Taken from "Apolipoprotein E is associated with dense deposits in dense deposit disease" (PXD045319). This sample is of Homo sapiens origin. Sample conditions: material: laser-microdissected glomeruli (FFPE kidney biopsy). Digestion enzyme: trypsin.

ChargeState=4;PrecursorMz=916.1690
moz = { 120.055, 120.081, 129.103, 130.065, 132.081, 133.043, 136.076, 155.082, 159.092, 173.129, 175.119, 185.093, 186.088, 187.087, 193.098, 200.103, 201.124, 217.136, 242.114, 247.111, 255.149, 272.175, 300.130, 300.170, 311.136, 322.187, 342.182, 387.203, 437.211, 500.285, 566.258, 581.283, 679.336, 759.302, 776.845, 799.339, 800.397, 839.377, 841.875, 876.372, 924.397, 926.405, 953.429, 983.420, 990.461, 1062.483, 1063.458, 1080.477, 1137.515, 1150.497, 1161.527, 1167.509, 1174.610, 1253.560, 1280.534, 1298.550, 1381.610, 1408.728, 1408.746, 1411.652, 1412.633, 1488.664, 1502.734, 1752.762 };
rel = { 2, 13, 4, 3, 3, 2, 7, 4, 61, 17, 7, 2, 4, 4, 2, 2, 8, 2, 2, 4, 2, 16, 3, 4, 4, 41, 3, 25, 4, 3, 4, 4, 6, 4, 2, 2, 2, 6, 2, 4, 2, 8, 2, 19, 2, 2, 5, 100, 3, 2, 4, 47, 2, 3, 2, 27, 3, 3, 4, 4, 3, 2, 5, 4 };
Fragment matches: 120.08 F immonium, 133.04 C(cam) immonium, 136.08 Y immonium, 155.08 internal-PG, 159.09 W immonium, 173.13 a2, 175.12 y1, 185.09 internal-SP, 186.09 internal-QG, 200.10 internal-QA, 201.12 b2, 242.11 internal-SPG, 272.18 internal-LW-CO, 300.13 internal-QGGG, 300.17 internal-LW, 322.19 y2, 387.20 b3, 437.21 y3, 500.29 b4, 566.26 y4, 679.34 y5, 839.38 y6, 926.41 y7, 983.42 y8, 1062.48 y9-H2O, 1063.46 y9-NH3, 1080.48 y9, 1150.50 y10-NH3, 1167.51 y10, 1280.53 y11-H2O, 1298.55 y11, 1411.65 y12
ID: SLWIGYSFLM(ox)HTGAGDQGGGQALMSPGSC(cam)LEDFR
How sure: 0.90
Modifications: oxidation on M10 and carbamidomethylation on C29; Monoisotopic mass: 3660.6436 Da; Precursor error: +0.9 ppm; Explained intensity: 83%; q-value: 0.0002; Protein: Collagen alpha-4(IV) chain (COL4A4, P53420); Position in protein: 1594-1627; Neutral mass: 3660.647 Da; Residues whose order the peaks leave open: S1-L2, G5-A22